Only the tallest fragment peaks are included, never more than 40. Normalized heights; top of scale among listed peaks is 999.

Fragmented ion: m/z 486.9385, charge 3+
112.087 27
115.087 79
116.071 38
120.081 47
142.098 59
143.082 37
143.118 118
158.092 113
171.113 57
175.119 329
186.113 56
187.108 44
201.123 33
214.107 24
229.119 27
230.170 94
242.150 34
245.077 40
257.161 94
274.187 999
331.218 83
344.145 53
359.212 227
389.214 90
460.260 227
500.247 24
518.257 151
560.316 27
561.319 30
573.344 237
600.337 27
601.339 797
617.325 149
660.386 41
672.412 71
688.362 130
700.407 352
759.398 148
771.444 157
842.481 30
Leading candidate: [TMT6plex]-EELVAAVEDVR
Posterior probability: 99%
Molecular formula: C60[13C]4H108N15[15N]O22
Intensity explained: 93%
Backbone bonds with an ion: 9 of 10
Annotation:
- y1, 175.119
- y2, 274.187
- y3, 389.214
- y4, 518.257
- y5, 617.325
- y6, 688.362
- y7, 759.398
- b1, 359.212
- b3, 601.339
- b4, 700.407
- b5, 771.444
- b6, 842.481
- y1-NH3, 158.092
- y2-NH3, 257.161
- y4-H2O, 500.247
- a1, 331.218
- a2, 460.260
- a3, 573.344
- a4, 672.412
- int AA-CO, 115.087
- int AA, 143.082
- int VA-CO, 143.118
- int VA, 171.113
- int VE-CO, 201.123
- int VE, 229.119
- int VAA, 242.150
- int ED, 245.077
- int VED, 344.145
- R-NH3 immonium, 112.087
- intact tag, 230.170

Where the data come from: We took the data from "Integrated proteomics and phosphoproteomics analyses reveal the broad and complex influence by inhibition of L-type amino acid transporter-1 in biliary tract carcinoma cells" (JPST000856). Source species: Homo sapiens. Sample conditions: strain: KKU-213; material: biliary tract cancer cells; extract: whole proteome. The peptides result from digestion with trypsin. Instrument | Q Exactive.